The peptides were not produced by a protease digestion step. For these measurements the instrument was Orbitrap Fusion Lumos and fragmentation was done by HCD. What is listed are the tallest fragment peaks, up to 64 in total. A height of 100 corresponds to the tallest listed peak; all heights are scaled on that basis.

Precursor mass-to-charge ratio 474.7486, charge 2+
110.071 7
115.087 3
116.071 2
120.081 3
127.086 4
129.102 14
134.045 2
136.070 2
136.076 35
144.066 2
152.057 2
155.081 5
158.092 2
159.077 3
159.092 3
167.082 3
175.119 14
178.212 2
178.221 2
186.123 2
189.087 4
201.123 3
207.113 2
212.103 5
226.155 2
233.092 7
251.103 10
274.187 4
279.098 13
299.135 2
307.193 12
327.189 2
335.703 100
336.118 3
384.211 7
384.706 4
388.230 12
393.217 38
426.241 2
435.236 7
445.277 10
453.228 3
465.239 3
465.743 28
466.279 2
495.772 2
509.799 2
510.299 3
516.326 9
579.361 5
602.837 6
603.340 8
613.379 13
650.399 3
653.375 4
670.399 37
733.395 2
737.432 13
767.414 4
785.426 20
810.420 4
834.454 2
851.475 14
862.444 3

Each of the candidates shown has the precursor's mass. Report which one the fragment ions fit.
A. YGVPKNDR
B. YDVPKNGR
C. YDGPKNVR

Choice C, YDGPKNVR.

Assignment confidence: 99%
Matched peaks:
175.119 y1
274.187 y2
388.230 y3
516.326 y4
613.379 y5
307.193 y5 2+
670.399 y6
335.703 y6 2+
785.426 y7
393.217 y7 2+
279.098 b2
336.118 b3
158.092 y1-NH3
653.375 y6-NH3
327.189 y6-NH3 2+
767.414 y7-H2O
384.211 y7-H2O 2+
384.706 y7-NH3 2+
251.103 a2
465.743 precursor-H2O 2+
127.086 internal-GP-CO
155.081 internal-GP
226.155 internal-PK
136.076 immonium Y